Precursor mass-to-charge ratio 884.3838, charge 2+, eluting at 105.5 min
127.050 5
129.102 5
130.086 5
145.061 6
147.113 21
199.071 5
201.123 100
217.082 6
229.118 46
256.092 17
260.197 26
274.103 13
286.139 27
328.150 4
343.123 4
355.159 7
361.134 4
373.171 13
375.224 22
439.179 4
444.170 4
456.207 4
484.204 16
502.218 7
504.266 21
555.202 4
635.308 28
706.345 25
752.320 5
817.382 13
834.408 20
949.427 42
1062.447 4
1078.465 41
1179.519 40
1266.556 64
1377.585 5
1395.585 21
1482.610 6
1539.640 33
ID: DIGSESTEDQAMEDIK
Posterior probability: 0.99
Next best: none in contention
Modified residues: none; Calculated mass: 1766.7516 Da; Matched intensity: 96%; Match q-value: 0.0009; Protein's organism: Bos taurus; Neutral mass: 1766.753 Da; Order not fixed by the main ion series: D1-I2
Assignments: internal GS-H2O (127.050), y1-H2O (129.102), y1-NH3 (130.086), internal GS (145.061), y1 (147.113), internal SE-H2O (199.071), a2 (201.123), internal SE (217.082), b2 (229.118), internal GSE-H2O (256.092), y2 (260.197), internal GSE (274.103), b3 (286.139), b4-H2O (355.159), internal GSES (361.134), b4 (373.171), y3 (375.224), internal EDQA (444.170), b5-H2O (484.204), b5 (502.218), y4 (504.266), y5 (635.308), y6 (706.345), y7-NH3 (817.382), y7 (834.408), y8 (949.427), y9 (1078.465), y10 (1179.519), y11 (1266.556), y12-H2O (1377.585), y12 (1395.585), y13 (1482.610), y14 (1539.640)

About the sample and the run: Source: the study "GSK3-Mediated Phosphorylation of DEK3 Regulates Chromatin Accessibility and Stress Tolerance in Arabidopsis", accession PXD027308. Source organism: Arabidopsis thaliana. The sample: material: seedling nuclei; time: 10 days old; genotype: DEK3-GFP wild type; treatment: GFP immunoprecipitation; extract: anti-GFP pull-down of cross-linked nuclear extract. The enzyme used for digestion was trypsin. How were the spectra acquired? On Q Exactive, using HCD.